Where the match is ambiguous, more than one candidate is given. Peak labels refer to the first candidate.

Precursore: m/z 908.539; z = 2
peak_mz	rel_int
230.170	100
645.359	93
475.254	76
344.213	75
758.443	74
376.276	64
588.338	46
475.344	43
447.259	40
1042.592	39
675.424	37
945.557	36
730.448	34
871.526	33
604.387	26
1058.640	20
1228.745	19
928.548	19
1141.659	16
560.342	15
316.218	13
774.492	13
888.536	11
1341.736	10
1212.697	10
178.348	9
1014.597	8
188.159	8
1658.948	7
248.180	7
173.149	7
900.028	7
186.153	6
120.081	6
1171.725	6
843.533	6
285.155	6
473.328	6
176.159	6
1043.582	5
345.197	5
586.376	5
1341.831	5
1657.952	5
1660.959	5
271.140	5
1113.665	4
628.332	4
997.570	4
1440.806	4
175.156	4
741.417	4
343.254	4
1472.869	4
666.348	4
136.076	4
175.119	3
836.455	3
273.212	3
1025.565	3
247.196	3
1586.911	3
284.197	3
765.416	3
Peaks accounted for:
376.28,y_1 +K(tmt)
475.34,y_2 +V
604.39,y_3 +E
675.42,y_4 +A
774.49,y_5 +V
888.54,y_6 +N
945.56,y_7 +G
1058.64,y_8 +L
1171.73,y_9 +L
1228.75,y_10 +G
1341.83,y_11 +L
1472.87,y_12 +M
344.21,b_1 +(tmt)-N
475.25,b_2 +M
588.34,b_3 +L
645.36,b_4 +G
758.44,b_5 +L
871.53,b_6 +L
928.55,b_7 +G
1042.59,b_8 +N
1141.66,b_9 +V
1212.70,b_10 +A
1341.74,b_11 +E
1440.81,b_12 +V
586.38,y_3-H2O
628.33,b_4-NH3
741.42,b_5-NH3
1025.57,b_8-NH3
316.22,a_1
447.26,a_2
560.34,a_3
730.45,a_5
843.53,a_6
1014.60,a_8
1113.67,a_9
900.03,precursor-NH3(2+)
271.14,int GNV
284.20,int LGL
285.16,int LGN
230.17,cleaved tag
Candidate: (tmt)-NMLGLLGNVAEVK(tmt)
Confidence in the match: 0.99
Mods: a TMT 6/10/11-plex tag on the N-terminus and a TMT 6/10/11-plex tag on K13
Chemical formula: C75[13C]8H144N18[15N]2O22S
Monoisotopic mass: 1815.0694 Da
Matched intensity: 90%
Bond coverage: 12 of 12
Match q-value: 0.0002
Measured neutral mass: 1815.063 Da
Residues the ladder does not order: none

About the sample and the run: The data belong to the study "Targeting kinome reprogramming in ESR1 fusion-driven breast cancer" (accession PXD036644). Species listed for the study: Homo sapiens and Mus musculus. The sample: material: patient-derived xenograft tumor; clinical group: ER-positive breast cancer; fraction: 05. Protein cleavage by trypsin. Fragment spectra were generated by HCD and measured on LTQ Orbitrap.